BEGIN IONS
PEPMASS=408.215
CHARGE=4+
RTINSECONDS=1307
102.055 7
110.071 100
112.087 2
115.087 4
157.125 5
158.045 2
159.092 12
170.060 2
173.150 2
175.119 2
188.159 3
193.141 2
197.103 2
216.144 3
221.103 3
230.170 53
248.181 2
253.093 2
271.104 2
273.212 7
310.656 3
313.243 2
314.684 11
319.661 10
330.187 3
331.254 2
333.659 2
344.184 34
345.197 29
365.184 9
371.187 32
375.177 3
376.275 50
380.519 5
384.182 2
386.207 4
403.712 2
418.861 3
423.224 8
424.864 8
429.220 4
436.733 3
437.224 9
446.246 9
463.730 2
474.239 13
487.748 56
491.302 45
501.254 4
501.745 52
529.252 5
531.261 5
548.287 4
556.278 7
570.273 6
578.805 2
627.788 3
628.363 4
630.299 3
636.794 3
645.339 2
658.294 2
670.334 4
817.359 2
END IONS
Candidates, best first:
- (+229.16)-DEGRWEHDK(+229.16) 99%
Mods: a TMT 6/10/11-plex tag on the N-terminus and a TMT 6/10/11-plex tag on K9 | Formula: C65[13C]8H110N18[15N]2O22 | Theoretical neutral mass: 1628.8313 Da | Intensity explained: 70% | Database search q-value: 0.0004 | Source protein: Protein CASC3 (Casc3, Q8K3X0) | Residues: 211-219 | Taxon: Rattus norvegicus | Precursor neutral mass: 1628.831 Da
Fragment matches: 110.071 (imm. H); 230.170 (tag ion); 501.745 (b6²⁺); 376.275 (y1); 491.302 (y2); 344.184 (b4²⁺); 345.197 (b1); 474.239 (b2); 159.092 (imm. W); 314.684 (y3²⁺); 437.224 (b5²⁺); 446.246 (a2); 102.055 (imm. E); 570.273 (b7²⁺); 380.519 (b7³⁺); 529.252 (internal EGRW); 531.261 (b3); 670.334 (b4-NH3); 386.207 (y7³⁺); 429.220 (y8³⁺); 628.363 (y3); 418.861 (b8³⁺); 627.788 (b8²⁺); 112.087 (imm. R-NH3); 253.093 (internal HD); 403.712 (precursor-H2O⁴⁺); 578.805 (y7²⁺); 463.730 (y5-NH3²⁺)

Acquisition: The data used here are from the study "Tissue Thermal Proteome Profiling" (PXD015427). This sample is of Rattus norvegicus origin. Proteolysis was carried out with trypsin. How were the spectra acquired? On Q Exactive, using HCD.